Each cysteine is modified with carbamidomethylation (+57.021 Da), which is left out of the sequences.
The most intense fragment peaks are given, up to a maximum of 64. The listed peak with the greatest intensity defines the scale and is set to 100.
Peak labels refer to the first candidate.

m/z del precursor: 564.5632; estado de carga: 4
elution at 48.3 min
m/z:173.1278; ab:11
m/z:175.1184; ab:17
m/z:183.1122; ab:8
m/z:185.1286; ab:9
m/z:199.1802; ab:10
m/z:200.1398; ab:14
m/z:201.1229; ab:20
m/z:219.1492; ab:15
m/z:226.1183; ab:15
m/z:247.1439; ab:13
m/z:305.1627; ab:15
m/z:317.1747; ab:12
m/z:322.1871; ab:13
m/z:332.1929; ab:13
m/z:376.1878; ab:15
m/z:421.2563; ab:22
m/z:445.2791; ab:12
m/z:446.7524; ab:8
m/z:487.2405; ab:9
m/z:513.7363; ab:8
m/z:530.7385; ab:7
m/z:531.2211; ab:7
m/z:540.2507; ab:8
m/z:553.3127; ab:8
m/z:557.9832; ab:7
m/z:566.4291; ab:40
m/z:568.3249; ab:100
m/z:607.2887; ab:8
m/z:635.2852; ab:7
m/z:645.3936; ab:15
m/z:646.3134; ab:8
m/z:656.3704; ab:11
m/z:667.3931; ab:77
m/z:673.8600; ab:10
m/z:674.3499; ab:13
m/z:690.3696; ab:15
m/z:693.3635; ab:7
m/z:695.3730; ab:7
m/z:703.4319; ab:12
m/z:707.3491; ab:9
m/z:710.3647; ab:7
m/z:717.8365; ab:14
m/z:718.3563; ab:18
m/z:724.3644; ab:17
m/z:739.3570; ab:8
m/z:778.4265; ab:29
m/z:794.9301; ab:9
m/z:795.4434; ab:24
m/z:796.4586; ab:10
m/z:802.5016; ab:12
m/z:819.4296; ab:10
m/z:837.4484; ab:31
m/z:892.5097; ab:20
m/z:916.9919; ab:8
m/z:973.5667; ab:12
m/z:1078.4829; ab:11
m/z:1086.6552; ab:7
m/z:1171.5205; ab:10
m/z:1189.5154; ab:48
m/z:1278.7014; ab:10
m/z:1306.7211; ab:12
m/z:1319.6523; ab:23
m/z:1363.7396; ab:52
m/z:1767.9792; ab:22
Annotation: 175.1184 (y1) | 322.1871 (y2) | 421.2563 (y3) | 568.3249 (y4) | 667.3931 (y5) | 795.4434 (y6) | 892.5097 (y7) | 446.7524 (y7++) | 724.3644 (b6) | 837.4484 (b7) | 1306.7211 (b11) | 1363.7396 (b12) | 794.9301 (b14++) | 305.1627 (y2-NH3) | 778.4265 (y6-NH3) | 707.3491 (b6-NH3) | 819.4296 (b7-H2O) | 673.8600 (b12-NH3++) | 226.1183 (int. PQ)
Possible identities:
- KSEHELIKNNLGPQVFVFR | 99%
Chemical formula: C103H163N29O28
Calculated monoisotopic mass: 2254.2222 Da
Intensity explained: 46%
Neutral mass: 2254.224 Da
Order not fixed by the main ion series: K1-L6, K8-L11
Probably co-isolated: VFEVCLADLQGSEDHSYRK (4+), giving 247.1439 (b2) | 376.1878 (b3) | 553.3127 (y4) | 635.2852 (b5) | 690.3696 (y5)

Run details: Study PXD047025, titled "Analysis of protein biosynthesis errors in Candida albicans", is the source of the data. The sample was taken from Candida albicans. The sample: strain: T0; genotype: wild type; material: cells; medium: YPD; time: exponential phase (OD 1.0-1.5). enzyme=trypsin. Tandem mass spectra were obtained on Q Exactive.